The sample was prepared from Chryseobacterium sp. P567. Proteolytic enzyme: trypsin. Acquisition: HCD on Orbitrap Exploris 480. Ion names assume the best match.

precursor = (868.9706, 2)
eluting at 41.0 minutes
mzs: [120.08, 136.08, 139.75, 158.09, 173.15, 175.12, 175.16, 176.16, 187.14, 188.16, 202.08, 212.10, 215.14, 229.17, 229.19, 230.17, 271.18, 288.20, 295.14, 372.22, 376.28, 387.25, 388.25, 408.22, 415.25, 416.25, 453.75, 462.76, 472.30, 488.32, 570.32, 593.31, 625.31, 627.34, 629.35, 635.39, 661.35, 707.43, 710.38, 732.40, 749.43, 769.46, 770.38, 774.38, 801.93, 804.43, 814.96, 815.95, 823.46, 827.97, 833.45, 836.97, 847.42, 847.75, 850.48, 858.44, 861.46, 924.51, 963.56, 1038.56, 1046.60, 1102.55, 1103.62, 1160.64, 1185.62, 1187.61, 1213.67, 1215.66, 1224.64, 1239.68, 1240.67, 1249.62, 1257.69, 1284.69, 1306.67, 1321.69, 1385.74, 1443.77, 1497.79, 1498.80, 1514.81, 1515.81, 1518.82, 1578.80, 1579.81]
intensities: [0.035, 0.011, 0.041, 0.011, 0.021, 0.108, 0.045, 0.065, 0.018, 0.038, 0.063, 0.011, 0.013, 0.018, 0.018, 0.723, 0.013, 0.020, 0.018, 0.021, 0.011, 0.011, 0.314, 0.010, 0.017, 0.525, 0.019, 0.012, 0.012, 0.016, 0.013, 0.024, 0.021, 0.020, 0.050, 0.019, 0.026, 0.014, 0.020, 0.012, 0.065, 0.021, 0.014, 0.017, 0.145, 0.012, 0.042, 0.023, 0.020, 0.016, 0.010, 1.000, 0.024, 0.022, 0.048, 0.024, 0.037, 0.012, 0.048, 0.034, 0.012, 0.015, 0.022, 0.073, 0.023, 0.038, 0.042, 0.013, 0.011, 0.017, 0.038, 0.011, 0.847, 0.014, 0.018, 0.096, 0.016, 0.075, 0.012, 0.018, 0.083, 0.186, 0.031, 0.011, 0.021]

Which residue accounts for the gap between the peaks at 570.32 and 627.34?
The match is glycine (G): gap 57.02, residue mass 57.02.

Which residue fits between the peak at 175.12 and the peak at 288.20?
Measured gap 113.08 versus residue mass 113.08: a match to leucine or isoleucine (L/I).

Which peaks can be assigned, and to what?
y1 +R at 175.12, y2 +I at 288.20, y4 +VT at 488.32, y5 +F at 635.39, y6 +N at 749.43, y7 +T at 850.48, y8 +L at 963.56, y11 +GGM[Oxidation] at 1224.64, y12 +P at 1321.69, y12^2+ at 661.35, b1 +[TMT6plex]-W at 416.25, b3 +PG at 570.32, b4 +G at 627.34, b5 +M[Oxidation] at 774.38, b8 +LTN at 1102.55, b9 +F at 1249.62, y1-NH3 at 158.09, y2-NH3 at 271.18, y3-NH3 at 372.22, y6-NH3 at 732.40, y7-NH3 at 833.45, y9-CH4SO at 1046.60, y10-CH4SO at 1103.62, y11-CH4SO at 1160.64, y12-CH4SO at 1257.69, y12-CH4SO^2+ at 629.35, b5-CH4SO at 710.38, b6-CH4SO at 823.46, b7-CH4SO at 924.51, b8-CH4SO at 1038.56, b9-CH4SO at 1185.62, b10-CH4SO at 1284.69, b11-CH4SO at 1385.74, a1 at 388.25, p-CH4SO^2+ at 836.97, int. PGG at 212.10, immonium F at 120.08, cleaved tag at 230.17

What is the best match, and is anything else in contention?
{"[TMT6plex]-WPGGM[Oxidation]LTNFVTIR": "99%"}

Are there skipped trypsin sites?
It has none.

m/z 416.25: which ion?
The ion observed at m/z 416.25 is b1. It represents the first residue (W), charge 1+.

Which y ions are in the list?
y1, y2, y4, y5, y6, y7, y8, y11 and y12.